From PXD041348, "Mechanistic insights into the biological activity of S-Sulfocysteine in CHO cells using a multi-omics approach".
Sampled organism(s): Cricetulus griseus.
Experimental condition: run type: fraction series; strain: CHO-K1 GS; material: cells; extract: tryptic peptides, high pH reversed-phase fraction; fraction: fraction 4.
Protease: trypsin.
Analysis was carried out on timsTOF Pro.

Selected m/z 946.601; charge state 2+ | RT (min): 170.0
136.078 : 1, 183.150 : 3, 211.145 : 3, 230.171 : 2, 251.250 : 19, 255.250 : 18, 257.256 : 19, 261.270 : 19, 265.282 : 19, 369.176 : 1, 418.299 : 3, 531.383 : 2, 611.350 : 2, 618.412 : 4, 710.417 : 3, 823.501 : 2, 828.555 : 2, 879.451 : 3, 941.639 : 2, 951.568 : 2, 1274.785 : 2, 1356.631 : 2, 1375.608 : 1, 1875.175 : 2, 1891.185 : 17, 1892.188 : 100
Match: (tmtpro)-LLSPLLQIVC(cam)K(tmtpro)
Confidence: 0.90
Runners-up: none close
PTMs: a TMTpro tag on the N-terminus, carbamidomethylation on C10 and a TMTpro tag on K11; Intensity explained: 49%; Cleavages seen: 8 of 10; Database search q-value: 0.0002; Neutral mass: 1891.187 Da; Stretches of unproven order: P4-L5, C10-K11
Assigned peaks: 418.299 -> b1, 531.383 -> b2, 611.350 -> y2, 618.412 -> b3, 710.417 -> y3, 823.501 -> y4, 828.555 -> b5, 941.639 -> b6, 951.568 -> y5, 1274.785 -> y8, 1892.188 -> precursor